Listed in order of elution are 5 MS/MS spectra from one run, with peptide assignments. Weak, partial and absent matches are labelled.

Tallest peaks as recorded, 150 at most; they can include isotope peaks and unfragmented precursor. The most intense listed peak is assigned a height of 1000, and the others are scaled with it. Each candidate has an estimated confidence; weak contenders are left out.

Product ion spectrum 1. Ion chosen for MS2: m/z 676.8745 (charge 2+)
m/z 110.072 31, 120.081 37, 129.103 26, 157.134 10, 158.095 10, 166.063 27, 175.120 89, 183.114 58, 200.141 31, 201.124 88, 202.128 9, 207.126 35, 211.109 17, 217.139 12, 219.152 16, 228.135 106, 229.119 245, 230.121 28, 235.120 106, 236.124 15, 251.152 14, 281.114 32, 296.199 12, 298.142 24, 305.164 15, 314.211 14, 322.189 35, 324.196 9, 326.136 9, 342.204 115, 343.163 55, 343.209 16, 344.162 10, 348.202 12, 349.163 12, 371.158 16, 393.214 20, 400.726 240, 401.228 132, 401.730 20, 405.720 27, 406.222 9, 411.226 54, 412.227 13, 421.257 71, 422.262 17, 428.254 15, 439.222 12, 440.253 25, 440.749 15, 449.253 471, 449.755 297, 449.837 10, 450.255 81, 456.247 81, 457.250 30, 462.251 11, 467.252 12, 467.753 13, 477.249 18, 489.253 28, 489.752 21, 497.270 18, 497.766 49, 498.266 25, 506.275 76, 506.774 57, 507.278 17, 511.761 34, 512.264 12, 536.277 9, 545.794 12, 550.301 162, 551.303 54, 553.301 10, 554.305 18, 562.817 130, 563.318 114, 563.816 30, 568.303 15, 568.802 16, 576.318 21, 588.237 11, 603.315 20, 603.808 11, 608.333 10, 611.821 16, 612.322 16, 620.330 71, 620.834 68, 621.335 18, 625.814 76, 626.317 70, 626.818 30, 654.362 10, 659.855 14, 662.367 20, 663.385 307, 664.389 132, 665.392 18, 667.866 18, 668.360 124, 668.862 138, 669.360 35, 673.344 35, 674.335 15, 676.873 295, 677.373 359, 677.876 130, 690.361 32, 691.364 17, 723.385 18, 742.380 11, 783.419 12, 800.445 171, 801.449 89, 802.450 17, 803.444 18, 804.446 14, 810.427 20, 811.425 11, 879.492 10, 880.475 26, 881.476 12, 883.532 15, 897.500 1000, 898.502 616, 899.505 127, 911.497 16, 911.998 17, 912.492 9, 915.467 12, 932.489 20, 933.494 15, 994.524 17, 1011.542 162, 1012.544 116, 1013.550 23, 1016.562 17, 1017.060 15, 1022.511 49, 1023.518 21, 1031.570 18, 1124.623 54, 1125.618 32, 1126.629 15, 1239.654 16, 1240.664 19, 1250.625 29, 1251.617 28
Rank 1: LDLNPHLEVFR
Est. probability: 99%
Other contenders: none in contention
Molecular formula: C62H97N17O17; Cleavage: one end was not made by the enzyme
Explained peaks: 110.072 [H immonium], 120.081 [F immonium], 158.095 [y1-NH3], 175.120 [y1], 200.141 [int(LN-CO)], 201.124 [a2], 202.128 [a2 isotope], 207.126 [int(PH-CO)], 211.109 [b2-H2O], 228.135 [int(LN)], 229.119 [b2], 230.121 [b2 isotope], 235.120 [int(PH)], 236.124 [int(PH) isotope], 251.152 [int(HL)], 305.164 [y2-NH3], 314.211 [a3], 322.189 [y2], 324.196 [b3-H2O], 342.204 [b3], 343.163 [int(DLN)], 343.209 [b3 isotope], 348.202 [int(PHL)], 349.163 [int(NPH)], 400.726 [y6^2+], 401.228 [y6^2+ isotope], 401.730 [y6^2+ 2nd isotope], 421.257 [y3], 422.262 [y3 isotope], 428.254 [a4], 439.222 [b4-NH3], 449.253 [y7^2+], 449.755 [y7^2+ isotope], 450.255 [y7^2+ 2nd isotope], 456.247 [b4], 457.250 [b4 isotope], 462.251 [int(LNPH)], 477.249 [int(PHLE)], 497.270 [y8-H2O^2+], 497.766 [y8-NH3^2+], 498.266 [y8-NH3^2+ isotope], 506.275 [y8^2+], 506.774 [y8^2+ isotope], 507.278 [y8^2+ 2nd isotope], 536.277 [b5-NH3], 550.301 [y4], 551.303 [y4 isotope], 553.301 [b5], 554.305 [y9-NH3^2+], 562.817 [y9^2+], 563.318 [y9^2+ isotope], 563.816 [y9^2+ 2nd isotope], 576.318 [int(PHLEV)], 611.821 [y10-NH3^2+], 612.322 [y10-NH3^2+ isotope], 620.330 [y10^2+], 620.834 [y10^2+ isotope], 621.335 [y10^2+ 2nd isotope], 662.367 [a6], 663.385 [y5], 664.389 [y5 isotope], 665.392 [y5 2nd isotope], 667.866 [p-H2O^2+], 668.360 [p-NH3^2+], 668.862 [p-NH3^2+ isotope], 669.360 [p-NH3^2+ 2nd isotope], 676.873 [p^2+], 677.373 [p^2+ isotope], 677.876 [p^2+ 2nd isotope], 690.361 [b6], 691.364 [b6 isotope], 723.385 [int(PHLEVF)], 783.419 [y6-NH3], 800.445 [y6], 801.449 [y6 isotope], 802.450 [y6 2nd isotope], 803.444 [b7], 804.446 [b7 isotope], 879.492 [y7-H2O], 880.475 [y7-NH3], 881.476 [y7-NH3 isotope], 897.500 [y7], 898.502 [y7 isotope], 899.505 [y7 2nd isotope], 915.467 [b8-NH3], 932.489 [b8], 933.494 [b8 isotope], 994.524 [y8-NH3], 1011.542 [y8], 1012.544 [y8 isotope], 1013.550 [y8 2nd isotope], 1124.623 [y9], 1125.618 [y9 isotope], 1126.629 [y9 2nd isotope], 1239.654 [y10], 1240.664 [y10 isotope]

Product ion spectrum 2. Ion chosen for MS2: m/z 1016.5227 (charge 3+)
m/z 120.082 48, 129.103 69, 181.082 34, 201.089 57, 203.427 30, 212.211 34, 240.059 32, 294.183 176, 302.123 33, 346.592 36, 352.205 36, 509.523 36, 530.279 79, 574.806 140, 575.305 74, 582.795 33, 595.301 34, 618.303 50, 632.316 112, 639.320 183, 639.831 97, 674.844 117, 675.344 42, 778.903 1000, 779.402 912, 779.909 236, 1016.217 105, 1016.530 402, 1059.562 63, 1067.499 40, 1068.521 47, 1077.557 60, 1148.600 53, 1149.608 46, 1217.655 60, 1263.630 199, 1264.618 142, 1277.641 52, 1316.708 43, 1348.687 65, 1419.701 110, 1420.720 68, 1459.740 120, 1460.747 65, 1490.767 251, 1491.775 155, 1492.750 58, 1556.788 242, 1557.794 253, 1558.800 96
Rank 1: ITHPEDLASLAEAAAPPVPVTGYGYDVHR picked at isotope +1
Est. probability: 90%
Other contenders: none in contention
Molecular formula: C137H208N36O43
Explained peaks: 201.089 [int(AE)], 294.183 [int(PPV)], 352.205 [b3], 530.279 [b10-H2O^2+], 574.806 [b11^2+], 575.305 [b11^2+ isotope], 632.316 [y11^2+], 639.320 [b12^2+], 674.844 [b13^2+], 675.344 [b13^2+ isotope], 778.903 [y14^2+], 779.402 [y14^2+ isotope], 779.909 [y14^2+ 2nd isotope], 1059.562 [b10-H2O], 1067.499 [y9], 1077.557 [b10], 1148.600 [b11], 1149.608 [b11 isotope], 1263.630 [y11], 1277.641 [b12], 1348.687 [b13], 1419.701 [b14], 1459.740 [y13], 1460.747 [y13 isotope], 1490.767 [b15], 1491.775 [b15 isotope], 1556.788 [y14], 1557.794 [y14 isotope], 1558.800 [y14 2nd isotope]

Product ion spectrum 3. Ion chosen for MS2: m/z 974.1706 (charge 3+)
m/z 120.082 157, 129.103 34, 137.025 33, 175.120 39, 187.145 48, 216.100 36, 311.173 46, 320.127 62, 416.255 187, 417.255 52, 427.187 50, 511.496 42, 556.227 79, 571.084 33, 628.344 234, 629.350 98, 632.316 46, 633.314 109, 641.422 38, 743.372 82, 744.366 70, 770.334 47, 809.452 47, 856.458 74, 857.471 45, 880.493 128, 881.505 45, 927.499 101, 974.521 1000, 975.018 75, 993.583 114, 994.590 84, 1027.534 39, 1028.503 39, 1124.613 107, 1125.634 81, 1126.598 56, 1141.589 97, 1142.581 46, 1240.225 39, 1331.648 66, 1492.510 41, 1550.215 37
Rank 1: IHTSAVTVAIMPEAEEVDVAIDPNELR picked at isotope +1
Est. probability: 90%
Other contenders: none in contention
Molecular formula: C126H207N33O44S
Explained peaks: 175.120 [y1], 427.187 [int(PEAE)], 556.227 [int(PEAEE)], 628.344 [y5], 629.350 [y5 isotope], 743.372 [y6], 809.452 [b8], 856.458 [y7], 880.493 [b9], 927.499 [y8], 993.583 [b10], 994.590 [b10 isotope], 1124.613 [b11], 1141.589 [y10]

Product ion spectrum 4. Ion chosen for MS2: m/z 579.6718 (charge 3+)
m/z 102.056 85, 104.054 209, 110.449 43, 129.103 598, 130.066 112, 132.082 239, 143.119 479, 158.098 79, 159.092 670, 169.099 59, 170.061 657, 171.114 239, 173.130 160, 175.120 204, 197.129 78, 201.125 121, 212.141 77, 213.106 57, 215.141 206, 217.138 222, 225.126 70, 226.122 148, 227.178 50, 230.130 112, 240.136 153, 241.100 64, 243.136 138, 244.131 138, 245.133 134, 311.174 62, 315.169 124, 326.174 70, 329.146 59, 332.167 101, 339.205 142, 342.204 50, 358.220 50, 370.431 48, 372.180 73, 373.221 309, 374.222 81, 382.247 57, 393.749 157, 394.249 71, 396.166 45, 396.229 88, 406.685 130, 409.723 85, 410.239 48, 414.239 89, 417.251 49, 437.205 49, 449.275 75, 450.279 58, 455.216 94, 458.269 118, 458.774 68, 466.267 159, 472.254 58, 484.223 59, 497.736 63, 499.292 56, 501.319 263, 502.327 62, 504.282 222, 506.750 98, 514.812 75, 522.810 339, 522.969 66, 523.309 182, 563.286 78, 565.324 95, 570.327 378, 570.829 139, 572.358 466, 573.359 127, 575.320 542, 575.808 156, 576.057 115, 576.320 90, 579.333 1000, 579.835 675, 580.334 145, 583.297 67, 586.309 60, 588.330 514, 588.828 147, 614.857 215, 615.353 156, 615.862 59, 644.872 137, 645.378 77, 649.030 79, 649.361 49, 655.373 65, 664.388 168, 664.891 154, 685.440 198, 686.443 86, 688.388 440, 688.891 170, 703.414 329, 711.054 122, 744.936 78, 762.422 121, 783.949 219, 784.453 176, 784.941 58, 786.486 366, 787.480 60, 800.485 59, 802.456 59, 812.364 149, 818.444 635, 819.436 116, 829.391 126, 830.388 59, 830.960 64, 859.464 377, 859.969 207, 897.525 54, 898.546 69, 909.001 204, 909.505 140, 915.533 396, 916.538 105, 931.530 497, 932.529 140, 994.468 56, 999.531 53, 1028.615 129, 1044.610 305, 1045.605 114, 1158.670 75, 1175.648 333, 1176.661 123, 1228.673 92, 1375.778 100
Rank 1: AVAS(-h2o)VVAELETLAKPTR
Est. probability: 85%
Other contenders: none in contention
Molecular formula: C77H133N21O24
Explained peaks: 102.056 [E immonium], 143.119 [a2], 171.114 [b2], 175.120 [y1], 240.136 [int(VAS(-h2o))], 311.174 [b4], 339.205 [int(VAS(-h2o)V)], 372.180 [int(ELE)], 373.221 [y3], 374.222 [y3 isotope], 382.247 [a5], 393.749 [y7^2+], 394.249 [y7^2+ isotope], 410.239 [b5], 458.269 [y8^2+], 458.774 [y8^2+ isotope], 499.292 [y14^3+], 501.319 [y4], 502.327 [y4 isotope], 514.812 [y9^2+], 522.969 [y15^3+], 570.327 [y10-H2O^2+], 570.829 [y10-H2O^2+ isotope], 572.358 [y5], 573.359 [y5 isotope], 614.857 [y11^2+], 615.353 [y11^2+ isotope], 655.373 [y12-H2O^2+], 664.388 [y12^2+], 664.891 [y12^2+ isotope], 685.440 [y6], 686.443 [y6 isotope], 783.949 [y15^2+], 784.453 [y15^2+ isotope], 786.486 [y7], 897.525 [y8-H2O], 915.533 [y8], 916.538 [y8 isotope], 1028.615 [y9]

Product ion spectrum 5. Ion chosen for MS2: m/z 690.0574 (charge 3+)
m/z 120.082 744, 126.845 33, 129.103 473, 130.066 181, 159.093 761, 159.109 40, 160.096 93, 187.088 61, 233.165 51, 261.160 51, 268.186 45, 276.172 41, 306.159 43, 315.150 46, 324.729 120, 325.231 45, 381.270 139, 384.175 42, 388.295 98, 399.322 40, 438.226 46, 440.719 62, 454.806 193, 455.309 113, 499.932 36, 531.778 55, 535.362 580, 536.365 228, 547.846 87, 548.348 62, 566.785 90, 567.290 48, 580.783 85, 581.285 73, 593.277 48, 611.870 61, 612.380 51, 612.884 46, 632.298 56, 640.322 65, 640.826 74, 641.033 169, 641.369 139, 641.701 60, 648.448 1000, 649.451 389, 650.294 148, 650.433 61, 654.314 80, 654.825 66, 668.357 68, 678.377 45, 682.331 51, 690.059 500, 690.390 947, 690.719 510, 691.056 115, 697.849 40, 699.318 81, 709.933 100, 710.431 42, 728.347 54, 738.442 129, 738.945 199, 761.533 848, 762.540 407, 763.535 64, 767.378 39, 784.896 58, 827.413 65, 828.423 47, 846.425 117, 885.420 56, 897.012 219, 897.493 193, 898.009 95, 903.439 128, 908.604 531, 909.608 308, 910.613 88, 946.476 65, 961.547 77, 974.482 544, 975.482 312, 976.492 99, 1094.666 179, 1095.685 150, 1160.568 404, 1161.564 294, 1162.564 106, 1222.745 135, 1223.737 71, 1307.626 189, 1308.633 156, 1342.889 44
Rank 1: no confident match

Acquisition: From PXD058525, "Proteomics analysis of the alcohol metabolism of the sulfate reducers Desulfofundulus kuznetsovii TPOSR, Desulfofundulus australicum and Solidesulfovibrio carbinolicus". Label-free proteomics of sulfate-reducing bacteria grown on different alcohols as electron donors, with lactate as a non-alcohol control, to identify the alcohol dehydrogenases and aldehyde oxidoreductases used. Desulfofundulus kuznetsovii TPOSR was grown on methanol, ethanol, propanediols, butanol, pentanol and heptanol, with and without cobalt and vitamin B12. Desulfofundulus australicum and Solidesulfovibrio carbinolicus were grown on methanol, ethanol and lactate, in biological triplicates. For digestion, trypsin was used. Instrument: Orbitrap Exploris 480, HCD.